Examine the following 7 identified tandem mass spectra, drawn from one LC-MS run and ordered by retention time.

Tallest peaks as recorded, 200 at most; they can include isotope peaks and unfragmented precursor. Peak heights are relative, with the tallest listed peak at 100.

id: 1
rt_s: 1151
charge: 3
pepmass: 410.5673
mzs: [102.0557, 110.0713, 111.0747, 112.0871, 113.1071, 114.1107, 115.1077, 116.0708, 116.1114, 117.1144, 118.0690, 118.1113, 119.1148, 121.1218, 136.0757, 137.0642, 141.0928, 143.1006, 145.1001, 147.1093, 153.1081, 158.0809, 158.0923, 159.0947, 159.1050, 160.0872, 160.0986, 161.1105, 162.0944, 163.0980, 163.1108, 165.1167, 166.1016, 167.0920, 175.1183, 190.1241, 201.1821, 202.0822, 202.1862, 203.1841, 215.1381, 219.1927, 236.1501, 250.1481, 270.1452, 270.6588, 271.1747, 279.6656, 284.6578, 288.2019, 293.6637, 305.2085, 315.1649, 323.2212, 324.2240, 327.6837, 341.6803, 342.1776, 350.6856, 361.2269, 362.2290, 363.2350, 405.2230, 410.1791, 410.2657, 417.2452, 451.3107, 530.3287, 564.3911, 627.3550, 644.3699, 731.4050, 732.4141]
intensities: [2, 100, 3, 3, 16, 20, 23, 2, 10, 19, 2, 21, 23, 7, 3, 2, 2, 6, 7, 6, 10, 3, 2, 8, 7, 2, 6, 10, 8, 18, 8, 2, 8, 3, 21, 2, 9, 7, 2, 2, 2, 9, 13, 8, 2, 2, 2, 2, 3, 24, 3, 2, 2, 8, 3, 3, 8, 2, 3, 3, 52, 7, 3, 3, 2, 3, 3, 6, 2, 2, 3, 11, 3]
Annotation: 175.12 (y1) | 288.20 (y2) | 417.25 (y3) | 530.33 (y4) | 644.37 (y5) | 731.41 (y6) | 362.23 (b1) | 250.15 (b2^2) | 293.66 (b3^2) | 350.69 (b4^2) | 158.09 (y1-NH3) | 271.17 (y2-NH3) | 284.66 (b3-H2O^2) | 341.68 (b4-H2O^2) | 342.18 (b4-NH3^2) | 202.08 (SN internal) | 315.16 (SNL internal) | 102.06 (imm(E)) | 110.07 (imm(H)) | 112.09 (imm(R-NH3)) | 113.11 (reporter ion) | 114.11 (reporter ion) | 115.11 (reporter ion) | 116.11 (reporter ion) | 117.11 (reporter ion) | 118.11 (reporter ion) | 119.11 (reporter ion) | 121.12 (reporter ion) | 111.07 (imm(H) 13C) | 363.24 (b1 13C) | 732.41 (y6 13C)
What it could be: {"[+304.2054]-GHSNLEIR": "confident"}
Modifications: an iTRAQ 8-plex tag on the N-terminus; Error: -2.4 ppm; Explained intensity: 67%

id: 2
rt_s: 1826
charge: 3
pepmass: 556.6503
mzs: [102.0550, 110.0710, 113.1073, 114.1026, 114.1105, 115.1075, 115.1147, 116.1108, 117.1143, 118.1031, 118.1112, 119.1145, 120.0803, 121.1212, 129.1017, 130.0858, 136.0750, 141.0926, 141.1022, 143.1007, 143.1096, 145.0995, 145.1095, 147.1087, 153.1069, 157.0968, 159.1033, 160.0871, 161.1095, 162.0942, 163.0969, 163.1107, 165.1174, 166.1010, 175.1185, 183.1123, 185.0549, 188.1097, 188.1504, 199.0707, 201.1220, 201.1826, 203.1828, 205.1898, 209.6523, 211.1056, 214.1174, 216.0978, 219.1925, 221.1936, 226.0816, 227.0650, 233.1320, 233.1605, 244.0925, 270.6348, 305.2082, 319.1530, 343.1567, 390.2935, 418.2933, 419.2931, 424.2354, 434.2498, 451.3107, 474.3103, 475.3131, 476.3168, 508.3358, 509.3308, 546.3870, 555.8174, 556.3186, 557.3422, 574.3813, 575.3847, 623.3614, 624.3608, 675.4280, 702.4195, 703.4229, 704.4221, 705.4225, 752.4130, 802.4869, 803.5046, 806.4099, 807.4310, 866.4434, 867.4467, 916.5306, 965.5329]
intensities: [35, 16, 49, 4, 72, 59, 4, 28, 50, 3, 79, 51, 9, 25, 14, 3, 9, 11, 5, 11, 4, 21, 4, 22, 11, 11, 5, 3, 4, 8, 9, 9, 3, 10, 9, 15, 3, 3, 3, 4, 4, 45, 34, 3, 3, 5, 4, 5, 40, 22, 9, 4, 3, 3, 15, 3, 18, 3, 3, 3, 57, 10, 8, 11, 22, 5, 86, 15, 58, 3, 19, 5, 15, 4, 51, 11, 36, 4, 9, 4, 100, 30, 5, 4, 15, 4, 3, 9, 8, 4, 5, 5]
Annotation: 451.31 (y1) | 508.34 (y2) | 623.36 (y3) | 866.44 (y5) | 418.29 (b1) | 475.31 (b2) | 574.38 (b3) | 703.42 (b4) | 802.49 (b5) | 916.53 (b6) | 390.29 (a1) | 546.39 (a3) | 675.43 (a4) | 129.10 (GV-CO internal) | 157.10 (GV internal) | 214.12 (VN internal) | 216.10 (NE-CO internal) | 226.08 (NE-H2O internal) | 244.09 (NE internal) | 343.16 (EVN internal) | 102.06 (imm(E)) | 305.21 (tag ion) | 113.11 (reporter ion) | 114.10 (reporter ion) | 114.11 (reporter ion) | 115.11 (reporter ion) | 115.11 (reporter ion) | 116.11 (reporter ion) | 117.11 (reporter ion) | 118.10 (reporter ion) | 118.11 (reporter ion) | 119.11 (reporter ion) | 121.12 (reporter ion) | 419.29 (b1 13C) | 476.32 (b2 13C) | 575.38 (b3 13C) | 624.36 (y3 13C) | 704.42 (b4 13C) | 705.42 (b4 13C2) | 867.45 (y5 13C)
What it could be: {"[+304.2054]-LGVEVNEDGK[+304.2054]": "confident"}
Modifications: an iTRAQ 8-plex tag on the N-terminus and an iTRAQ 8-plex tag on K10; Error: -3.6 ppm; Explained intensity: 70%

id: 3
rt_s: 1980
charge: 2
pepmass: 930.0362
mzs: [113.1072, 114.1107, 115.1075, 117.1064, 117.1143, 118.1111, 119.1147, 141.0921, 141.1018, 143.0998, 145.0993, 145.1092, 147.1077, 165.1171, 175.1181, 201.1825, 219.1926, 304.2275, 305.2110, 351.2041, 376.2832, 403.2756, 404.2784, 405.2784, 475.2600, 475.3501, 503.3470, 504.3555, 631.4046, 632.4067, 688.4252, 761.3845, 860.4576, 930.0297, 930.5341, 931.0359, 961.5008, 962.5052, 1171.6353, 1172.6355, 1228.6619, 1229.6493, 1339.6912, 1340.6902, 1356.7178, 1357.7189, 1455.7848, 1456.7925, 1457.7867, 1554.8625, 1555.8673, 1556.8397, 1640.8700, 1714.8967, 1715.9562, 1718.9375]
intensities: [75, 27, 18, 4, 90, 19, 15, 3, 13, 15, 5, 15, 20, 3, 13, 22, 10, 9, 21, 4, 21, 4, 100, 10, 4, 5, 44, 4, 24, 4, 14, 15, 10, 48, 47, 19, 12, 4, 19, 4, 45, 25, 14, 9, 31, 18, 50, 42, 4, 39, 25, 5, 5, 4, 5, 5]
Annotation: 175.12 (y1) | 475.26 (y4) | 761.38 (y7) | 860.46 (y8) | 961.50 (y9) | 1171.64 (y11) | 1228.66 (y12) | 1356.72 (y13) | 1455.78 (y14) | 404.28 (b1) | 503.35 (b2) | 631.40 (b3) | 688.43 (b4) | 1339.69 (y13-NH3) | 376.28 (a1) | 475.35 (a2) | 930.03 (prec^2) | 305.21 (tag ion) | 113.11 (reporter ion) | 114.11 (reporter ion) | 115.11 (reporter ion) | 117.11 (reporter ion) | 117.11 (reporter ion) | 118.11 (reporter ion) | 119.11 (reporter ion) | 405.28 (b1 13C) | 632.41 (b3 13C) | 930.53 (prec^2 13C) | 931.04 (prec^2 13C2) | 962.51 (y9 13C) | 1172.64 (y11 13C) | 1340.69 (y13-NH3 13C) | 1357.72 (y13 13C) | 1456.79 (y14 13C) | 1457.79 (y14 13C2)
What it could be: {"[+304.2054]-VVQGPITVGTQQATR": "confident"}
Modifications: an iTRAQ 8-plex tag on the N-terminus; Error: -0.0 ppm; Explained intensity: 79%

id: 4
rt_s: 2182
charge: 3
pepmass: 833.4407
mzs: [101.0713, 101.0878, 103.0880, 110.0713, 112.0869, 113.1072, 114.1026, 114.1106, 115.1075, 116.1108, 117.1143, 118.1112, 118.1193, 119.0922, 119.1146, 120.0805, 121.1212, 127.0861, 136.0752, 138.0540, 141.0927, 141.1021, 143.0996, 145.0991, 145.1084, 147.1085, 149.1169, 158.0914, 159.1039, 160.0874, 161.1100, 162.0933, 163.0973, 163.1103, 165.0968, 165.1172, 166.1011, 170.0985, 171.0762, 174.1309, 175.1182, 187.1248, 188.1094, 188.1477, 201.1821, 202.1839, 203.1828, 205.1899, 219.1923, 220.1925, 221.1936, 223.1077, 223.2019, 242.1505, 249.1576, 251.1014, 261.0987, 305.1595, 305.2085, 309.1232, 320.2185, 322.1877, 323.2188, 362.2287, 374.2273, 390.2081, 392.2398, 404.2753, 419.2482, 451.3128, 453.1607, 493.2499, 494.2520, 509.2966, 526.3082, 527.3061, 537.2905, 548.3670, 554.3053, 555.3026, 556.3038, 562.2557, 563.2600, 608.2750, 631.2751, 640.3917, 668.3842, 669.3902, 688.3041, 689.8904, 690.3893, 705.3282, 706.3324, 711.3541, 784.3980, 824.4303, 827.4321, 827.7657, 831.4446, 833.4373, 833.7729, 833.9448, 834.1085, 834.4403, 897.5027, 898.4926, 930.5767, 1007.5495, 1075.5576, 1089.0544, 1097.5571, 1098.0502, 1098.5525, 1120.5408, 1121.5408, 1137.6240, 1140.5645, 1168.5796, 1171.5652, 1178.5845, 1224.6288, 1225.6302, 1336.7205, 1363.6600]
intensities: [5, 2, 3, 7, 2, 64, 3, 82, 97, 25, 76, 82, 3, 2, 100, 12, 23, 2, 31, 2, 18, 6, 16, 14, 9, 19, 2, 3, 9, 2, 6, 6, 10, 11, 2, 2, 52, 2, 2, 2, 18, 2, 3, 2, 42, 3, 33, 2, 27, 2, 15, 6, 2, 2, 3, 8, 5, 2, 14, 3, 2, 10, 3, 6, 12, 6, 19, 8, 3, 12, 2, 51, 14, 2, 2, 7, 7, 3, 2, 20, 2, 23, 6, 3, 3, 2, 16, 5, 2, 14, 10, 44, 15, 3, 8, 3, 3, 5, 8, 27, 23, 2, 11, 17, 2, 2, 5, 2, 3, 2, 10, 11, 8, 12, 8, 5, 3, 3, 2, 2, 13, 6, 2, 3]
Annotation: 175.12 (y1) | 322.19 (y2) | 493.25 (y4) | 608.28 (y5) | 705.33 (y6) | 1137.62 (y7) | 689.89 (y9^2) | 392.24 (b1) | 555.30 (b2) | 668.38 (b3) | 831.44 (b4) | 1120.54 (b7) | 897.50 (b10^2) | 1089.05 (b14^2) | 158.09 (y1-NH3) | 305.16 (y2-NH3) | 688.30 (y6-NH3) | 537.29 (b2-H2O) | 527.31 (a2) | 640.39 (a3) | 827.43 (prec-H2O^3) | 827.77 (prec-NH3^3) | 833.44 (prec^3) | 453.16 (YSSD internal) | 101.07 (imm(Q)) | 112.09 (imm(R-NH3)) | 136.08 (imm(Y)) | 305.21 (tag ion) | 113.11 (reporter ion) | 114.10 (reporter ion) | 114.11 (reporter ion) | 115.11 (reporter ion) | 116.11 (reporter ion) | 117.11 (reporter ion) | 118.11 (reporter ion) | 118.12 (reporter ion) | 119.11 (reporter ion) | 121.12 (reporter ion) | 494.25 (y4 13C) | 556.30 (b2 13C) | 669.39 (b3 13C) | 690.39 (y9^2 13C) | 706.33 (y6 13C) | 833.77 (prec^3 13C) | 834.11 (prec^3 13C2) | 834.44 (prec^3 13C3) | 1121.54 (b7 13C)
What it could be: {"[+304.2054]-SYIYSSDLQK[+304.2054]PDGNFR": "confident"}
Modifications: an iTRAQ 8-plex tag on the N-terminus and an iTRAQ 8-plex tag on K10; Error: -2.4 ppm; Explained intensity: 64%

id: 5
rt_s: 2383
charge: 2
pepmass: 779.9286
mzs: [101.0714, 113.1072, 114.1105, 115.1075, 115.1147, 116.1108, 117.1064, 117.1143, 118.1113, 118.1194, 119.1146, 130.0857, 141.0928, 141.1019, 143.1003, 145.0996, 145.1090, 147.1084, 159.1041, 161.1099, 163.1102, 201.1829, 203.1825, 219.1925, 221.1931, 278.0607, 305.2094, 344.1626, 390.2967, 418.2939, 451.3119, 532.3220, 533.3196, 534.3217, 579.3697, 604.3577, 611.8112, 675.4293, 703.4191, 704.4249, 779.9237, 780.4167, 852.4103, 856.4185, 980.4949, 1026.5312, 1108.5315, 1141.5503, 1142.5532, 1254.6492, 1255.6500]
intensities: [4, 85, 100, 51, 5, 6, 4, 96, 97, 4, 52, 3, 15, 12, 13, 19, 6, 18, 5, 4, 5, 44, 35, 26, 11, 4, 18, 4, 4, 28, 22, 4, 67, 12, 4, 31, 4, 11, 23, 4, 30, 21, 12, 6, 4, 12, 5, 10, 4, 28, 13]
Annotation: 451.31 (y1) | 579.37 (y2) | 856.42 (y4) | 1026.53 (y6) | 1141.55 (y7) | 418.29 (b1) | 533.32 (b2) | 604.36 (b3) | 703.42 (b4) | 852.41 (b5) | 980.49 (b6) | 1108.53 (b7) | 390.30 (a1) | 675.43 (a4) | 779.92 (prec^2) | 278.06 (C[+45.9877]Q internal) | 305.21 (tag ion) | 113.11 (reporter ion) | 114.11 (reporter ion) | 115.11 (reporter ion) | 115.11 (reporter ion) | 116.11 (reporter ion) | 117.11 (reporter ion) | 117.11 (reporter ion) | 118.11 (reporter ion) | 118.12 (reporter ion) | 119.11 (reporter ion) | 534.32 (b2 13C) | 704.42 (b4 13C) | 1142.55 (y7 13C)
What it could be: {"[+304.2054]-LDAVC[+45.9877]QQK[+304.2054]": "confident"}
Modifications: an iTRAQ 8-plex tag on the N-terminus, methylthio (MMTS) blocking on C5 and an iTRAQ 8-plex tag on K8; Error: -2.7 ppm; Explained intensity: 74%

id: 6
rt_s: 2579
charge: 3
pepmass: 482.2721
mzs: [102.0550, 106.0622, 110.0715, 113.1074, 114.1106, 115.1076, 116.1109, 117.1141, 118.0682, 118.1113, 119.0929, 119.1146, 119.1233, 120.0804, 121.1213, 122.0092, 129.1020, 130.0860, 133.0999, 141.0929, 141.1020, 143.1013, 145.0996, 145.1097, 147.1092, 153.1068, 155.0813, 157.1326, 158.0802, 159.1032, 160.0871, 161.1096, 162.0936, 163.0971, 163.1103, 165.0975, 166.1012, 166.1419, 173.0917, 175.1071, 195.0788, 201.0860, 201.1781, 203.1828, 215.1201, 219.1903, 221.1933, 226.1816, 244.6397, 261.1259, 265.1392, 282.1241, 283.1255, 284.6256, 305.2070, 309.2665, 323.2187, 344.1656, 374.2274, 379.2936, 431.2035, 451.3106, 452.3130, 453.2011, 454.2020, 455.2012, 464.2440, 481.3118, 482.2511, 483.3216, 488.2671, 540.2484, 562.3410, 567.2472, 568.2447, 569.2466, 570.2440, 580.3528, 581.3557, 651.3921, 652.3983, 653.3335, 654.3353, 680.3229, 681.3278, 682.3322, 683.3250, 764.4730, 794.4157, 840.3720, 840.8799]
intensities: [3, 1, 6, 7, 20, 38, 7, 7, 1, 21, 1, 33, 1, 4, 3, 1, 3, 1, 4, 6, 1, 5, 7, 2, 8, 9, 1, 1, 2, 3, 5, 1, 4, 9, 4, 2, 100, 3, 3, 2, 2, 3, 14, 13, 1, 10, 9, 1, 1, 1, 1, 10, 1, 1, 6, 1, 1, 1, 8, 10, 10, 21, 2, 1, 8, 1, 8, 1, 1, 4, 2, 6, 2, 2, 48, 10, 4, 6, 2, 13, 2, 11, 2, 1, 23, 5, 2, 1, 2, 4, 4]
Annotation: 451.31 (y1) | 580.35 (y2) | 651.39 (y3) | 764.47 (y4) | 454.20 (b1) | 568.24 (b2) | 681.33 (b3) | 794.42 (b4) | 562.34 (y2-H2O) | 374.23 (y4-NH3^2) | 540.25 (a2) | 653.33 (a3) | 102.06 (imm(E)) | 305.21 (tag ion) | 113.11 (reporter ion) | 114.11 (reporter ion) | 115.11 (reporter ion) | 116.11 (reporter ion) | 117.11 (reporter ion) | 118.11 (reporter ion) | 119.11 (reporter ion) | 121.12 (reporter ion) | 452.31 (y1 13C) | 455.20 (b1 13C) | 569.25 (b2 13C) | 581.36 (y2 13C) | 652.40 (y3 13C) | 654.34 (a3 13C) | 682.33 (b3 13C)
What it could be: {"[+304.2054]-C[+45.9877]NLLAEK[+304.2054]": "confident"}
Modifications: an iTRAQ 8-plex tag on the N-terminus, methylthio (MMTS) blocking on C1 and an iTRAQ 8-plex tag on K7; Error: -6.5 ppm; Explained intensity: 49%

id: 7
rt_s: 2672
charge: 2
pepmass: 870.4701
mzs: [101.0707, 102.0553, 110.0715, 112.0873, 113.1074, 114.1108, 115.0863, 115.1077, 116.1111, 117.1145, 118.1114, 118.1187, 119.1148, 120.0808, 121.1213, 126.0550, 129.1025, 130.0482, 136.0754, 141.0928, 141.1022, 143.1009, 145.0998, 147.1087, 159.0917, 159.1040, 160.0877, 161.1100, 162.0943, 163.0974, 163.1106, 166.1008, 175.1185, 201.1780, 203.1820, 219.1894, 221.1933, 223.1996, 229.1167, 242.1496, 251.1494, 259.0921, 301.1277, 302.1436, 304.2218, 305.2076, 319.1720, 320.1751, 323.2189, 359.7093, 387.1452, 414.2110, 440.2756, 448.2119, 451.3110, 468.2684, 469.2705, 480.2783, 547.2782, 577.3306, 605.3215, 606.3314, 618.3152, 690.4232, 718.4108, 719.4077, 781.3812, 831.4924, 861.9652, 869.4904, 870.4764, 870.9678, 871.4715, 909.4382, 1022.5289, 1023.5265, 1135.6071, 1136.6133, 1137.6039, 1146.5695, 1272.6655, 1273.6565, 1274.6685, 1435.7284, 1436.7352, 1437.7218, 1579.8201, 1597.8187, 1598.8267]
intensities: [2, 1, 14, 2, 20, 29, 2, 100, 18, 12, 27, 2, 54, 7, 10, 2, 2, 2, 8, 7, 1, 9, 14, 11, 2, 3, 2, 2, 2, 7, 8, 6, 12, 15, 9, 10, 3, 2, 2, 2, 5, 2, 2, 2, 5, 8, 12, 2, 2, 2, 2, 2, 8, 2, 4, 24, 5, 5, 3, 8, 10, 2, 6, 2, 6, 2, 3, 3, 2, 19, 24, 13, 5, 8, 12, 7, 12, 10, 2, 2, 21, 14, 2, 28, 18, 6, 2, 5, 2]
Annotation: 175.12 (y1) | 319.17 (y3) | 448.21 (y4) | 547.28 (y5) | 618.32 (y6) | 781.38 (y7) | 909.44 (y8) | 1022.53 (y9) | 1135.61 (y10) | 1272.67 (y11) | 468.27 (b1) | 605.32 (b2) | 718.41 (b3) | 831.49 (b4) | 302.14 (y3-NH3) | 440.28 (a1) | 577.33 (a2) | 690.42 (a3) | 861.97 (prec-NH3^2) | 229.12 (VE internal) | 242.15 (LQ internal) | 251.15 (HL internal) | 101.07 (imm(Q)) | 102.06 (imm(E)) | 110.07 (imm(H)) | 112.09 (imm(R-NH3)) | 136.08 (imm(Y)) | 113.11 (reporter ion) | 114.11 (reporter ion) | 115.11 (reporter ion) | 116.11 (reporter ion) | 117.11 (reporter ion) | 118.11 (reporter ion) | 118.12 (reporter ion) | 119.11 (reporter ion) | 121.12 (reporter ion) | 320.18 (y3 13C) | 469.27 (b1 13C) | 719.41 (b3 13C) | 1023.53 (y9 13C) | 1136.61 (y10 13C)
What it could be: {"[+304.2054]-YHLLQYAVEGSR": "confident"}
Modifications: an iTRAQ 8-plex tag on the N-terminus; Error: -3.0 ppm; Explained intensity: 62%

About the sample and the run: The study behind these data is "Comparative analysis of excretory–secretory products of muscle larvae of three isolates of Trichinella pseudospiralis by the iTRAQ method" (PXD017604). Source species: Trichinella pseudospiralis. Excretory-secretory products of muscle larvae from three geographic isolates of Trichinella pseudospiralis (Russia, USA, Australia) were compared by iTRAQ-based quantitative proteomics. Each isolate was labelled with two iTRAQ channels, and all six were pooled, so every run holds all isolates. Digestion enzyme: trypsin. Data acquired on Q Exactive.